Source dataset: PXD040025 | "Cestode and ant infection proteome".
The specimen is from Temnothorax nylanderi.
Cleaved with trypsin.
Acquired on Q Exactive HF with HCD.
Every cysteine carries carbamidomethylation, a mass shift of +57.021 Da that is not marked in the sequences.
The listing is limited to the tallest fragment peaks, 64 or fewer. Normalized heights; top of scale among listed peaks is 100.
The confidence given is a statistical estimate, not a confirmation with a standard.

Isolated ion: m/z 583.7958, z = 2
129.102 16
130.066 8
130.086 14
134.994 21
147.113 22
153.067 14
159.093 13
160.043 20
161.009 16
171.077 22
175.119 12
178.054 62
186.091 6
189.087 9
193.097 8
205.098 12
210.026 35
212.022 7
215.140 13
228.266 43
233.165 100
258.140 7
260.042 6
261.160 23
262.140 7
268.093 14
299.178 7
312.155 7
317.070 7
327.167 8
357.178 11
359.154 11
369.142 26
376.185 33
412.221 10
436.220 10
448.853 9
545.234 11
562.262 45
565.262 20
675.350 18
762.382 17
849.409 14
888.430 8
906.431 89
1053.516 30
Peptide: LFGSSLWNDK (very high)
Mods: none
Theoretical neutral mass: 1165.5768 Da
Precursor mass error: +0.2 ppm
Explained intensity: 52%
Bond coverage: 9 of 9
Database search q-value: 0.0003
Residues whose order the peaks leave open: none
Identified fragments:
a2: 233.165
y8: 906.431
y4: 562.262
y3: 376.185
y9: 1053.516
b2: 261.160
y1: 147.113
y5: 675.350
y6: 762.382
y1-18: 129.102
y1-17: 130.086
y7: 849.409
imm W: 159.093
int. FG: 205.098
y3-17: 359.154
y4-17: 545.234
b8-17: 888.430
y2: 262.140